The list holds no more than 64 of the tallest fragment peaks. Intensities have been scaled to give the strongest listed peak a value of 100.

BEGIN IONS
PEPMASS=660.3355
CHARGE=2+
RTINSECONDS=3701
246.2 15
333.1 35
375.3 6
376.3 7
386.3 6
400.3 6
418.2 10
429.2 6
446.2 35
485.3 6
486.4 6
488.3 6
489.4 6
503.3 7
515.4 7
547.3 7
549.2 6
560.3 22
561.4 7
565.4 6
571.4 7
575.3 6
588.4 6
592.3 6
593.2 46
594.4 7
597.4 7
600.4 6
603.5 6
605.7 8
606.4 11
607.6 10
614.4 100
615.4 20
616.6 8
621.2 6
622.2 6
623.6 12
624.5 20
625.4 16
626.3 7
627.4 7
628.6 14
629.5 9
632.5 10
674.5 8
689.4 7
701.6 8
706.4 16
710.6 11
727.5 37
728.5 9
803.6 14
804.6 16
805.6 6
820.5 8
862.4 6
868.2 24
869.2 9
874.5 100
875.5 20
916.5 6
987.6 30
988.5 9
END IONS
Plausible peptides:
#1 (+57.02)-C(+57.02)DIFIPAAVEK - 45%
#2 C(+57.02)D(+57.02)IFIPAAVEK - 30%
#3 something else - 25%
Precursor neutral mass: 1318.656 Da
Identified fragments for the leading candidate:
| m/z | ion |
|---|---|
| 333.1 | b2 |
| 375.3 | y3 |
| 418.2 | a3 |
| 446.2 | b3 or y4 |
| 575.3 | b4-H2O |
| 593.2 | b4 |
| 594.4 | b4+i |
| 597.4 | y6-NH3 |
| 614.4 | y6 |
| 615.4 | y6+i |
| 706.4 | b5 |
| 727.5 | y7 |
| 728.5 | y7+i |
| 803.6 | b6 |
| 874.5 | y8 or b7 |
| 987.6 | y9 |
| 988.5 | y9+i |

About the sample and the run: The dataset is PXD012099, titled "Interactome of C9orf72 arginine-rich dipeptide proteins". Sample species: Drosophila melanogaster. Proteins were cut into peptides with trypsin. Instrument: LTQ Orbitrap Velos; fragmentation: CID. The fragment scans are low resolution (about ±0.5 m/z).